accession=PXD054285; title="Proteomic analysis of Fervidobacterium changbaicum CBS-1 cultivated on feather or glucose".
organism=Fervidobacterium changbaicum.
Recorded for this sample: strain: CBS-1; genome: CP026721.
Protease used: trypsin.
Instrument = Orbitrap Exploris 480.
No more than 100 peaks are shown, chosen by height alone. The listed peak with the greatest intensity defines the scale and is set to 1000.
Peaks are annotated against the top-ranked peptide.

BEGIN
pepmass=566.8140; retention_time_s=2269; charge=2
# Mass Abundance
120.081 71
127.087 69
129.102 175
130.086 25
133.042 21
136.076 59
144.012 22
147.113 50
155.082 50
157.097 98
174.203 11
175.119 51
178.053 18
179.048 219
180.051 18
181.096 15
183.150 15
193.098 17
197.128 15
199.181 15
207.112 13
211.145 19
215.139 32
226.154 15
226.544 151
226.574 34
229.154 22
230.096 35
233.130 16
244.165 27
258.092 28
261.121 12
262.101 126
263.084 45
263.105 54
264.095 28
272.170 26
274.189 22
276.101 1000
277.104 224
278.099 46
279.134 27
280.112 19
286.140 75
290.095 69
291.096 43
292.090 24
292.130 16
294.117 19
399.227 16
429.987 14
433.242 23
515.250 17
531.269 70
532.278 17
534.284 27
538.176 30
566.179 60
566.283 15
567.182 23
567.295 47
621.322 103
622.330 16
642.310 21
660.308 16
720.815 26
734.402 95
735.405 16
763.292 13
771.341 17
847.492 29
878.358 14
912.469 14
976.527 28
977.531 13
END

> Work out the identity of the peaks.
129.102 a2 | 130.086 y1-NH3 | 147.113 y1 | 157.097 b2 | 286.140 b3 | 399.227 b4 | 433.242 y5 | 534.284 y6 | 621.322 y7 | 622.330 y7 isotope | 734.402 y8 | 735.405 y8 isotope | 847.492 y9 | 976.527 y10 | 977.531 y10 isotope

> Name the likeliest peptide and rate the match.
1. GVEIISTGGTAK 99%

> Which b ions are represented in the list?
b2, b3 and b4.

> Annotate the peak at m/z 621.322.
The annotation at m/z 621.322 is y7, which stands for the last 7 residues (STGGTAK), charge 1+.

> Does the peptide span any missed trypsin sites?
No site was missed.

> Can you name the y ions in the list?
y1, y5, y6, y7, y8, y9 and y10.